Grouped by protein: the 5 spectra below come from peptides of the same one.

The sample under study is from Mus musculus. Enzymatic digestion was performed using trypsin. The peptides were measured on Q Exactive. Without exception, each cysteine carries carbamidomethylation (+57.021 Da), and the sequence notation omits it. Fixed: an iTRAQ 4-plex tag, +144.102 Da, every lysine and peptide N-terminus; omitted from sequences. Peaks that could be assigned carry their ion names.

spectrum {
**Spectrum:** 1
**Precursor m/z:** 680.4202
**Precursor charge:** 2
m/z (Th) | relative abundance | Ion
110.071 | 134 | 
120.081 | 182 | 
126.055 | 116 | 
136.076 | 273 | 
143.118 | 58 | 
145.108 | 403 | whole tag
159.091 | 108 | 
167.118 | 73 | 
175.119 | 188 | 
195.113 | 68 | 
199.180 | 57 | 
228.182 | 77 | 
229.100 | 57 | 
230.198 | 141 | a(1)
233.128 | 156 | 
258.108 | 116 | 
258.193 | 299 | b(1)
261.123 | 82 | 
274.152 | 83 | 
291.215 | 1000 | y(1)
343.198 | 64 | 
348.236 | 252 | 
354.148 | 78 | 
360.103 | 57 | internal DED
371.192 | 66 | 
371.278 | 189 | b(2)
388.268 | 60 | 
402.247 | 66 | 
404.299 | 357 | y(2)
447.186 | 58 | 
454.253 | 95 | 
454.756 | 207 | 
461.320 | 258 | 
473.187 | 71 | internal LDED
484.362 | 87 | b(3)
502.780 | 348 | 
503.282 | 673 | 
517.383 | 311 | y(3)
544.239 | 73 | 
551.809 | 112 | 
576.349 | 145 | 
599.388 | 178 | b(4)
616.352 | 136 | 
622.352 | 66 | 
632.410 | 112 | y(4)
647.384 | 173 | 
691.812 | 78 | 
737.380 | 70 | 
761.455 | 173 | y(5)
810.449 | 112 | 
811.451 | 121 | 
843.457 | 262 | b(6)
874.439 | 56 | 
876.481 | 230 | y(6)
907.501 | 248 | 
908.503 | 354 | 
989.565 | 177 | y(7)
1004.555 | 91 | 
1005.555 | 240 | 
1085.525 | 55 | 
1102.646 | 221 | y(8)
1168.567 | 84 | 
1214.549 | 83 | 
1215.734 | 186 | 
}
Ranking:
1. LLLDEDLIK - 99%

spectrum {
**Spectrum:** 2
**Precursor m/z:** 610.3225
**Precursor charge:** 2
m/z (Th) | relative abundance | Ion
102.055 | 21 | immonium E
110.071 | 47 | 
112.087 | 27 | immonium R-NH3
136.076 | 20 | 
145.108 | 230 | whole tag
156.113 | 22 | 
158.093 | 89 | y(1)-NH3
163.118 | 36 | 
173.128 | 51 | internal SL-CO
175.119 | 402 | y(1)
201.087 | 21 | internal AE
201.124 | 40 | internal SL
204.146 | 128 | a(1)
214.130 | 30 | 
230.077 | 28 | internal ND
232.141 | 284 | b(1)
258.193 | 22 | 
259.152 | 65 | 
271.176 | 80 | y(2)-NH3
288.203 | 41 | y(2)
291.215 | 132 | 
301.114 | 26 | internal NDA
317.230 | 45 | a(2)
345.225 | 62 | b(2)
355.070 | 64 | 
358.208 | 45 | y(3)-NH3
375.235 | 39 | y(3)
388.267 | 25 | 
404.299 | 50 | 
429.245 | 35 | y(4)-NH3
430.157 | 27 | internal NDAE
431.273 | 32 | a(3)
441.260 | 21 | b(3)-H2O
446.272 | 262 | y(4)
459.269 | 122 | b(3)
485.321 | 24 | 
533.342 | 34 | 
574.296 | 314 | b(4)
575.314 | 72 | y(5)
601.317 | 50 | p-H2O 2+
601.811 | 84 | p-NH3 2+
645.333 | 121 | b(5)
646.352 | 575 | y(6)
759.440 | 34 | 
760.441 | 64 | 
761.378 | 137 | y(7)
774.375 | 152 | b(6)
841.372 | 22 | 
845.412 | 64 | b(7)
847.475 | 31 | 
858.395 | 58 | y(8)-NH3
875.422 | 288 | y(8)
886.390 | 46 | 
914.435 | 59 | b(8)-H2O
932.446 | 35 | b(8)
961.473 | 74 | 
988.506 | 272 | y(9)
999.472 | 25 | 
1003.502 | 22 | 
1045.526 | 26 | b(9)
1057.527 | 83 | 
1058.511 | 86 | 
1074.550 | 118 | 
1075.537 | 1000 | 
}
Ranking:
1. SLNDAEASLR - 99%

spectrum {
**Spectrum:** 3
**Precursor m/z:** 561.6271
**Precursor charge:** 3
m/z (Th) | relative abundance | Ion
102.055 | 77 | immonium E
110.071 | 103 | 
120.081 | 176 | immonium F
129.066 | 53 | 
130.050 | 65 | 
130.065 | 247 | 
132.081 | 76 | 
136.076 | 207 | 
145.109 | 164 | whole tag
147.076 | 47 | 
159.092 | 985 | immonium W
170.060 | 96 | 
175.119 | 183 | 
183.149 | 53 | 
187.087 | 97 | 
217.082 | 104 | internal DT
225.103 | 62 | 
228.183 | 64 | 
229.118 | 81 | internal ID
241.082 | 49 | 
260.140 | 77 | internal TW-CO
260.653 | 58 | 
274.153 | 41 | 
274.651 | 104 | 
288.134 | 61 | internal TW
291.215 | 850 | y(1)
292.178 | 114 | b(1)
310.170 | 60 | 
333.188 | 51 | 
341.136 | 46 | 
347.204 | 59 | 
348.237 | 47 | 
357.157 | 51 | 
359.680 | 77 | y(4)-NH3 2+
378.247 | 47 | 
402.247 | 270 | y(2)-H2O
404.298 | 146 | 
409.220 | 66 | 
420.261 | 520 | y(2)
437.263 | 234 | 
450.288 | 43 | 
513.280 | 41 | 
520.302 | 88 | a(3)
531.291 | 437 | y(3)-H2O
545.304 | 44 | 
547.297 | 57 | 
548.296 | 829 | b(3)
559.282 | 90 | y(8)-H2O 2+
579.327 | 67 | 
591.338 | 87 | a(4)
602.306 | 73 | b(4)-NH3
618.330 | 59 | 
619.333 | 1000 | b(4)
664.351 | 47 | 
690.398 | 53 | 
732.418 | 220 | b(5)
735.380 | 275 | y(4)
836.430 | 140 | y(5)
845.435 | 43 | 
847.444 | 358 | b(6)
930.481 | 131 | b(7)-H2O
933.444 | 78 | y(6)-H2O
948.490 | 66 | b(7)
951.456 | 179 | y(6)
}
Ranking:
1. FQQAIDTWEEK - 99%

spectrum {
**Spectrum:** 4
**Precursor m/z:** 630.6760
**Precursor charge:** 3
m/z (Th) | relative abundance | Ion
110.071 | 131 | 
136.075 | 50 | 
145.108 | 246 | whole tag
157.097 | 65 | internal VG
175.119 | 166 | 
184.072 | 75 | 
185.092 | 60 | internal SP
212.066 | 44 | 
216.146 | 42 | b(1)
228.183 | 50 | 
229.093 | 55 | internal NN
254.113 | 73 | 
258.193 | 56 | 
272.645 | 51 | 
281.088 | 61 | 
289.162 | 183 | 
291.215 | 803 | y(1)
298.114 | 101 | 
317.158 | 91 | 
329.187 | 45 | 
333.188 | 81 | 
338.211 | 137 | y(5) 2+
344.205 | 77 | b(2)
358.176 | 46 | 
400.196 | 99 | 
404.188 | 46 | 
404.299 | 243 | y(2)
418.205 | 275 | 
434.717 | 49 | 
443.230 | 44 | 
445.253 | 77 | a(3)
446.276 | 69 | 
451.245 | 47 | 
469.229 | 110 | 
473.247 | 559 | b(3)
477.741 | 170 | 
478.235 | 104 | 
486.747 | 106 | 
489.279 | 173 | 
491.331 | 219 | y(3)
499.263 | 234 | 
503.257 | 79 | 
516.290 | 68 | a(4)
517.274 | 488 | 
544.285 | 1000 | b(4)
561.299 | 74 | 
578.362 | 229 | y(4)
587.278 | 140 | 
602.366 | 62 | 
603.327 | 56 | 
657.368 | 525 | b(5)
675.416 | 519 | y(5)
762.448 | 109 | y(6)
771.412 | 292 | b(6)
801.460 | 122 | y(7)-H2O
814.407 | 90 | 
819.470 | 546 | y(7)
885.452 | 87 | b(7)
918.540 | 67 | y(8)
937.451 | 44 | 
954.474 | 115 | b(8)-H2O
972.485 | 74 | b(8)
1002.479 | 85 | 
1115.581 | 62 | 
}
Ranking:
1. AQEAINNSVGSPSSIK - 99%

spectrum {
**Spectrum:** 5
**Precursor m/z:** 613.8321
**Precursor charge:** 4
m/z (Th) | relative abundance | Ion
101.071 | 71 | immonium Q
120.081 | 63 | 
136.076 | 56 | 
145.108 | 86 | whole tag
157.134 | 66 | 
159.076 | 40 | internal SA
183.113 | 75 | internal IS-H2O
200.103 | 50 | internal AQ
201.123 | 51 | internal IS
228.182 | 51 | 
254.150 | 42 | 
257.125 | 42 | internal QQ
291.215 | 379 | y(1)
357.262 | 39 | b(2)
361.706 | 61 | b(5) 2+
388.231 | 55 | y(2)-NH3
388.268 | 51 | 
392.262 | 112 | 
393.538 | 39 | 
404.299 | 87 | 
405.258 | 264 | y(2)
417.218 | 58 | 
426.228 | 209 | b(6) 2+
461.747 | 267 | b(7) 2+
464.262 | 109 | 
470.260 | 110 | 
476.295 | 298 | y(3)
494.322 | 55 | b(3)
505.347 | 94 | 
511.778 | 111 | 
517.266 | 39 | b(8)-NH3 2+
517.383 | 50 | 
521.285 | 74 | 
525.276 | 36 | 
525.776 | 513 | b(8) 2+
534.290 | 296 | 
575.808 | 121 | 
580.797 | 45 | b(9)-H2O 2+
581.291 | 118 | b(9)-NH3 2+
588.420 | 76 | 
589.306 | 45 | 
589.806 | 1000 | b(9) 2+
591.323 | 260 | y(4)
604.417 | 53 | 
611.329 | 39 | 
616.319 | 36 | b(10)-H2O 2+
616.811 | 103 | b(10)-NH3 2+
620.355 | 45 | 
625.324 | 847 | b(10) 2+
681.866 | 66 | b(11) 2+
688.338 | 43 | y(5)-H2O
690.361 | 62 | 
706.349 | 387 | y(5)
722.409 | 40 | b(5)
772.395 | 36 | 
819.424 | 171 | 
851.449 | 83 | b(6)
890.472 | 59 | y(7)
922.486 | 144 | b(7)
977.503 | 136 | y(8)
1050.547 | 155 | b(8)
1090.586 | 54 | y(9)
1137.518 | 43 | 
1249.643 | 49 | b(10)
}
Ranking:
1. LVHNNEAQQAIISALDDANK - 99%

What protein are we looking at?
Outer dynein arm-docking complex subunit 4 (Odad4, Q9D4B2).

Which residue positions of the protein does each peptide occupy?
SLNDAEASLR (64-73), AQEAINNSVGSPSSIK (121-136), LLLDEDLIK (202-210), FQQAIDTWEEK (374-384), LVHNNEAQQAIISALDDANK (467-486).

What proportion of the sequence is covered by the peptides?
In residues: 66 of 624, or 11%.